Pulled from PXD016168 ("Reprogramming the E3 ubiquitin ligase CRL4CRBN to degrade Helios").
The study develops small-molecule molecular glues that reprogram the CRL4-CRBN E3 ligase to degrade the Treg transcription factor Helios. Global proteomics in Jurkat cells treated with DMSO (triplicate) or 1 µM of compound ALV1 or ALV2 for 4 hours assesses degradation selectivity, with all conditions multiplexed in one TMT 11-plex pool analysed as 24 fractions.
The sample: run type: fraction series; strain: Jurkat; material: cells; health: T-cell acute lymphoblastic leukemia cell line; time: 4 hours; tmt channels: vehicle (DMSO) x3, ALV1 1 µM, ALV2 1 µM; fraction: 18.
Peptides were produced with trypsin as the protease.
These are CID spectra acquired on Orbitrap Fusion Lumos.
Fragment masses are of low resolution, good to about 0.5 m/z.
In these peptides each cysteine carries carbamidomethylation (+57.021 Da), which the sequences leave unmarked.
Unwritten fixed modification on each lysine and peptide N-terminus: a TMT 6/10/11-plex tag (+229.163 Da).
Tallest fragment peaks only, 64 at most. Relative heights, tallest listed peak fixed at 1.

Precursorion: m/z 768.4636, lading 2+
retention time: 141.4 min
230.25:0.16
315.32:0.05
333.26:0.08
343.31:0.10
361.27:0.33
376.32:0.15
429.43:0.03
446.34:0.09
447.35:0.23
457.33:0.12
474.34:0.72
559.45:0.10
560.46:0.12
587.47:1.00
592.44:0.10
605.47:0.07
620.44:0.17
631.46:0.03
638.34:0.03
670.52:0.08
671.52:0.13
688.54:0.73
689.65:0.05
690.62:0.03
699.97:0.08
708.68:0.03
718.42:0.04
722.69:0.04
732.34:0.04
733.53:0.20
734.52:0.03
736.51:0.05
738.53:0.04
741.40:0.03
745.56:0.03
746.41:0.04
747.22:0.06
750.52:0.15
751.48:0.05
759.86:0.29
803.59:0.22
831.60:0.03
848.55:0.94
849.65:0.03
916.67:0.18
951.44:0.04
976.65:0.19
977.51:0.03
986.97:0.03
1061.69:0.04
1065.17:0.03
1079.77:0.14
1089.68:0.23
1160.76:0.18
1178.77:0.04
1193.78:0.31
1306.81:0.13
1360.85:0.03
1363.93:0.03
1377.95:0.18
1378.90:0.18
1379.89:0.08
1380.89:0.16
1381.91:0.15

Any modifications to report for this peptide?
No modifications to list.

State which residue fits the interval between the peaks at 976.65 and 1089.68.
The peaks are 113.03 apart, matching leucine or isoleucine (L/I) with residue mass 113.08.

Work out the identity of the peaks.
a1 315.32; b1 343.31; y1 376.32; y2 447.35; b2 457.33; y3 560.46; a3 592.44; b3 620.44; y4-H2O 670.52; y4-NH3 671.52; y4 688.54; y4 isotope 689.65; b4 733.53; b4 isotope 734.52; p-H2O++ 759.86; y5 803.59; b5-NH3 831.60; b5 848.55; b5 isotope 849.65; y6 916.67; b6 976.65; b6 isotope 977.51; y7 1079.77; b7 1089.68; b8 1160.76; y8 1193.78

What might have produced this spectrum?
LNYLDQIAK, probability 0.99

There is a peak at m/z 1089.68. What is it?
m/z 1089.68 represents b7, namely the first 7 residues (LNYLDQI), charge 1+.

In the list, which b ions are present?
b1, b2, b3, b4, b5, b6, b7 and b8.

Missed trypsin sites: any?
The peptide contains none.

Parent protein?
Lysine-specific demethylase 5C (KDM5C, P41229), residues 83 to 91 (other genes whose proteins hold it: 1).